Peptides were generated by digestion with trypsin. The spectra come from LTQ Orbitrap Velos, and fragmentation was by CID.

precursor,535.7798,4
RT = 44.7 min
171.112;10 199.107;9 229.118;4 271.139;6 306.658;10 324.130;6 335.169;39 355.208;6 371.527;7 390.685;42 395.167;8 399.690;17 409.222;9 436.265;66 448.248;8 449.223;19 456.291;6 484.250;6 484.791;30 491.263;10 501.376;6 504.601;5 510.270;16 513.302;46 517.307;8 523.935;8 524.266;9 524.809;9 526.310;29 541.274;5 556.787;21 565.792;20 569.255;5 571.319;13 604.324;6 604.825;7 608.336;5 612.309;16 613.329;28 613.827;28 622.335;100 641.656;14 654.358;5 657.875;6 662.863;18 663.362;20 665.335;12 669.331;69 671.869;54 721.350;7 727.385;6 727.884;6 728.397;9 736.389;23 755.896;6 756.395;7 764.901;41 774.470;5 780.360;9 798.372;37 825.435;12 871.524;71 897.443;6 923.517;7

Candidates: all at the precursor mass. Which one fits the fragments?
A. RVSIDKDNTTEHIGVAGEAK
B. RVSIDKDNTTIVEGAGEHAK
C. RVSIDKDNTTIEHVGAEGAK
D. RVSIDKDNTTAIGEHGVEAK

Candidate B: RVSIDKDNTTIVEGAGEHAK. In terms of matched b and y ions, the counts are 7 for A, 26 for B, 10 for C and 7 for D.

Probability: 99%
Ion assignments: int(ID) 229.118, y5 2+ 271.139, y6 2+ 306.658, int(GEH) 324.130, y7 2+ 335.169, y3 355.208, y8-H2O 2+ 390.685, int(AGEH) 395.167, y8 2+ 399.690, b12 3+ 448.248, y9 2+ 449.223, b4 456.291, y4 484.250, b13 3+ 491.263, b14 3+ 510.270, y15 3+ 523.935, y15 3+ isotope 524.266, y5 541.274, b10-H2O 2+ 556.787, b10 2+ 565.792, b5 571.319, y6 612.309, b11-H2O 2+ 613.329, b11-NH3 2+ 613.827, b11 2+ 622.335, b18 3+ 641.656, b12-H2O 2+ 662.863, b12-NH3 2+ 663.362, b19 3+ 665.335, y7 669.331, b12 2+ 671.869, y14 2+ 721.350, b13-H2O 2+ 727.385, b13-H2O 2+ isotope 727.884, b13 2+ 736.389, b14-H2O 2+ 755.896, b14-H2O 2+ isotope 756.395, b14 2+ 764.901, y8-H2O 780.360, y8 798.372, y9 897.443